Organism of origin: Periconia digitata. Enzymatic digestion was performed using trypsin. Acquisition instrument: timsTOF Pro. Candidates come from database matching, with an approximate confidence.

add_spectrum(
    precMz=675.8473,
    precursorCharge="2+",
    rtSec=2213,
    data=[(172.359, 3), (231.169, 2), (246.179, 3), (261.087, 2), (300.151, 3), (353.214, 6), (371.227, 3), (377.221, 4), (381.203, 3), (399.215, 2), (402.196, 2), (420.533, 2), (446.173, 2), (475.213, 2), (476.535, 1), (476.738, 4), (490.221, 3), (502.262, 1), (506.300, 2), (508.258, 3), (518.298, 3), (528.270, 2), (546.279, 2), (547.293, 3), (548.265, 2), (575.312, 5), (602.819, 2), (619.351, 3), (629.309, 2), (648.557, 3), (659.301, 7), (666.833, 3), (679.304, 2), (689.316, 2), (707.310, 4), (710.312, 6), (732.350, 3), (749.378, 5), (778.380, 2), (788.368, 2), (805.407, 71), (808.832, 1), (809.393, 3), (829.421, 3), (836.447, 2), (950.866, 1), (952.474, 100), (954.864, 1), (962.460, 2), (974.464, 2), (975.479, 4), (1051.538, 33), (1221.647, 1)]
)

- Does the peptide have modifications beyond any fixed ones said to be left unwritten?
  No, none to report.

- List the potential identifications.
  EGLVFGELEMVK - confident, 99%

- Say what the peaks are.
  952.47 → y(8)
805.41 → y(7)
1051.54 → y(9)
476.74 → y(8)++
377.22 → y(3)
246.18 → y(2)
666.83 → p-H2O++
619.35 → y(5)
732.35 → b(7)
371.23 → a(4)
300.15 → b(3)
602.82 → y(11)-NH3++
528.27 → b(5)-H2O
399.22 → b(4)
788.37 → y(7)-NH3
261.09 → int(EM)
974.46 → b(9)
546.28 → b(5)
1221.65 → y(11)

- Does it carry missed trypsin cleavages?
  No.

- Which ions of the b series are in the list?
  b3, b4, b5, b7 and b9.

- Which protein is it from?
  nitrilase (PDIGIT_LOCUS13981, A0A9W4UTQ7), residues 282 to 293.